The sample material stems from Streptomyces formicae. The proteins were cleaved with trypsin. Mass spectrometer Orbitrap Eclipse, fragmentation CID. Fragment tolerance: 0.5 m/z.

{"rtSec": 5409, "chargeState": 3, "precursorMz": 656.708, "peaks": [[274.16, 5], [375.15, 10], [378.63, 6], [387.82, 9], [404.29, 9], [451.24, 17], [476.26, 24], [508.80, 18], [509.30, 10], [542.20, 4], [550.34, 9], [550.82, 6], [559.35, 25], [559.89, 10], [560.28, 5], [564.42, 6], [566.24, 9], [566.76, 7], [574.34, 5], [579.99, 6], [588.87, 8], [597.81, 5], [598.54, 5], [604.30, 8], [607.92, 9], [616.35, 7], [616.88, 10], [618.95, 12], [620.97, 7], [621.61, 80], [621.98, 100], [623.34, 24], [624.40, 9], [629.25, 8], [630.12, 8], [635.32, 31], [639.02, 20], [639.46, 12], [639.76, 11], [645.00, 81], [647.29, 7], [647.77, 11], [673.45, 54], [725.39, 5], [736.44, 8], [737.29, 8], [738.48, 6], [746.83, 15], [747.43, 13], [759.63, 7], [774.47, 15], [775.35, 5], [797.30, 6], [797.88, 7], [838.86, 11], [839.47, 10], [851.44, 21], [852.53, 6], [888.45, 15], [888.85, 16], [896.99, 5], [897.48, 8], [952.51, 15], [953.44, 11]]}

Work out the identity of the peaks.
- 274.16: y2
- 375.15: y3
- 476.26: y4
- 623.34: y5
- 736.44: y6
- 851.44: y7
- 952.51: y8
- 597.81: y10^2+
- 404.29: b1
- 574.34: b3
- 774.47: b5
- 508.80: b7^2+
- 559.35: b8^2+
- 616.88: b9^2+
- 746.83: b11^2+
- 897.48: b14^2+
- 639.46: y11-H2O^2+
- 550.34: b8-H2O^2+
- 607.92: b9-H2O^2+
- 673.45: b4 or b10^2+
- 888.45: b6 or b14-H2O^2+
- 624.40: y5 isotope
- 775.35: b5 isotope
- 852.53: y7 isotope
- 953.44: y8 isotope

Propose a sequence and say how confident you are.
(+304.21)-VLGVTNQTDLFTTVR, very strong, 99%

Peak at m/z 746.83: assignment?
The signal at m/z 746.83 is annotated b11^2+: the first 11 residues (VLGVTNQTDLF), charge 2+.

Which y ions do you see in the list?
y2, y3, y4, y5, y6, y7, y8 and y10.

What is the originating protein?
Alkaline phosphatase (KY5_4199c, A0A291QCJ4), residues 441 to 455.

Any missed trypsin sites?
Count: 0.